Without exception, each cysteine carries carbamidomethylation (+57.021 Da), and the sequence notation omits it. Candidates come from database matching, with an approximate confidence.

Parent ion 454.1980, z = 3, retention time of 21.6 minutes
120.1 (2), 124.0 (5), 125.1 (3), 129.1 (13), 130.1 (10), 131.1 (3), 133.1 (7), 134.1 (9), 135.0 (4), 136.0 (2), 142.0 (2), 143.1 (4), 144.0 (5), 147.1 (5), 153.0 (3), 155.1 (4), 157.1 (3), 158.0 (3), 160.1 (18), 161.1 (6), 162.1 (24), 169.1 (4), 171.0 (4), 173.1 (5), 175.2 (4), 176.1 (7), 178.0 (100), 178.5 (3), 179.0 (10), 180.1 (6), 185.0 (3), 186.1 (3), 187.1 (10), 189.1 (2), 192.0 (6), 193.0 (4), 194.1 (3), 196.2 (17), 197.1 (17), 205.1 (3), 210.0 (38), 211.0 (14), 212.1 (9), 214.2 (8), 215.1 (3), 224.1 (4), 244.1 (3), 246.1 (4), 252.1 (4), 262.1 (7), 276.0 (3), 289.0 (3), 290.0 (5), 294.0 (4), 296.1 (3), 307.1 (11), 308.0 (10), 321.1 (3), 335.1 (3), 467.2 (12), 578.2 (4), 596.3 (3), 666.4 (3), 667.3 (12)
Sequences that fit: not identified
Precursor neutral mass: 1359.572 Da

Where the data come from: The proteins underwent trypsin digestion. MS2 fragmentation method: HCD. Fragment masses are of low resolution, good to about 0.5 m/z.